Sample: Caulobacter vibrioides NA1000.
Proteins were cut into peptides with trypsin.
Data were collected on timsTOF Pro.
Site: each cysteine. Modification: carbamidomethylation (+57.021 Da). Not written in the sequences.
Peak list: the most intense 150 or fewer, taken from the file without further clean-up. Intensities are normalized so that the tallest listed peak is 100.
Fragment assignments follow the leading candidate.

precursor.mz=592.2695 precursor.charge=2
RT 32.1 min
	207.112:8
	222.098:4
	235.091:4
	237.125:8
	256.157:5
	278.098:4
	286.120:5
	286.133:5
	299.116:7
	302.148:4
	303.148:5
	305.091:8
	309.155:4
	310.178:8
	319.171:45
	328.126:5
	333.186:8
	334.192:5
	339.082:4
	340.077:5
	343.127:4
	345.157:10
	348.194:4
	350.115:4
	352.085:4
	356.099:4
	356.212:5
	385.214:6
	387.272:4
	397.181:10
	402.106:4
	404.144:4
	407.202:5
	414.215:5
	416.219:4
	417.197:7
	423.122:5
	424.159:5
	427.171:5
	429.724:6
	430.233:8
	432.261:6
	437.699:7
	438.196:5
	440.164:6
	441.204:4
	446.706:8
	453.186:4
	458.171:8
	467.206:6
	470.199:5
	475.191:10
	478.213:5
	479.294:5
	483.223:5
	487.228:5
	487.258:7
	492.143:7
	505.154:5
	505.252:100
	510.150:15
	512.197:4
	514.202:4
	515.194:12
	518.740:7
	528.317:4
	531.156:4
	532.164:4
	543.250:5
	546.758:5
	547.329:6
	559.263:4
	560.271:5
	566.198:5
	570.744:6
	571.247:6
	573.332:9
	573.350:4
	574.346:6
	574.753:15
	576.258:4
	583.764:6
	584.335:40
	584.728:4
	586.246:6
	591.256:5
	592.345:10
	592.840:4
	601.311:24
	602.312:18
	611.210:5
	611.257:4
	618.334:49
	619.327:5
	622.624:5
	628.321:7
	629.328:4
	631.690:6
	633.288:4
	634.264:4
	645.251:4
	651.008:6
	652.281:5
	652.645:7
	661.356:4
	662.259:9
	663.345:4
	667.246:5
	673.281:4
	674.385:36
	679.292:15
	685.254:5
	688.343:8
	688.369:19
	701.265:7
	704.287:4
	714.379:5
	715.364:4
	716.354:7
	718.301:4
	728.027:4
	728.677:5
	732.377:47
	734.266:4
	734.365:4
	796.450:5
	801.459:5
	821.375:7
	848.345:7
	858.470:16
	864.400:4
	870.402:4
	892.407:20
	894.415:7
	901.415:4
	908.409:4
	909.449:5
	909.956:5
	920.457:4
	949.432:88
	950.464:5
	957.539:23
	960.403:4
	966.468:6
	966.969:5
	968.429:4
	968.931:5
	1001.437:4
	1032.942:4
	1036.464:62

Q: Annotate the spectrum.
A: a2 = 207.112, y3-NH3 = 302.148, internal-SGC = 305.091, y3 = 319.171, internal-NLW = 414.215, y7-H2O^2+ = 437.699, y7^2+ = 446.706, y4 = 505.252, y9^2+ = 518.740, b5 = 566.198, precursor-NH3^2+ = 583.764, y5-NH3 = 601.311, y5-NH3 M+1 = 602.312, y5 = 618.334, b6-NH3 = 662.259, b6 = 679.292, y6-H2O = 714.379, y6 = 732.377, b7-NH3 = 848.345, y7 = 892.407, y8 = 949.432, y9 = 1036.464

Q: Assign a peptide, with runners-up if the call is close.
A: FSGCNLWSGR (prob. 0.99)